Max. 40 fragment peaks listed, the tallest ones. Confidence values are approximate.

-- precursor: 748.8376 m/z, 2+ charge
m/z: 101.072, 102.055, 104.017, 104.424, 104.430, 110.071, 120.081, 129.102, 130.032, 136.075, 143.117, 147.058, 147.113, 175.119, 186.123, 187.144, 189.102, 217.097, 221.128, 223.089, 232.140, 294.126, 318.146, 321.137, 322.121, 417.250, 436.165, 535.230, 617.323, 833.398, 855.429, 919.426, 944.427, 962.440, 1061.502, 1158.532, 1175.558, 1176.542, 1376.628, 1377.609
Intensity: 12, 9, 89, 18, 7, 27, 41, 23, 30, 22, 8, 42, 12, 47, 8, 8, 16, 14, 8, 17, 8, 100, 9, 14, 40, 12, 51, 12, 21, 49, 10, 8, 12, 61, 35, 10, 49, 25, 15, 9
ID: C[Propionamide]FNVESEAELER - likely, 70% / something else - unlikely, 30%
Labelled peaks: 102.055 is immonium E | 120.081 is immonium F | 147.058 is a1 | 175.119 is y1 | 294.126 is a2 | 322.121 is b2 | 436.165 is b3 | 535.230 is b4 | 617.323 is y5 | 833.398 is y7 | 944.427 is y8-H2O | 962.440 is y8 | 1061.502 is y9 | 1158.532 is y10-NH3 | 1175.558 is y10

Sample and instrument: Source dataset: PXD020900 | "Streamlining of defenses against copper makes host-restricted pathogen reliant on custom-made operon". Source species: Bordetella bronchiseptica. French press lysis; ultracentrifugation into soluble and insoluble fractions; short SDS-PAGE stacking, one gel slice per sample, in-gel trypsin digestion; nanoLC C18 500 mm, 170 min gradient; Q Exactive HCD top-15 DDA. Sample details: material: cells; medium: Stainer-Scholte medium. For digestion, trypsin was used. The instrument was Q Exactive.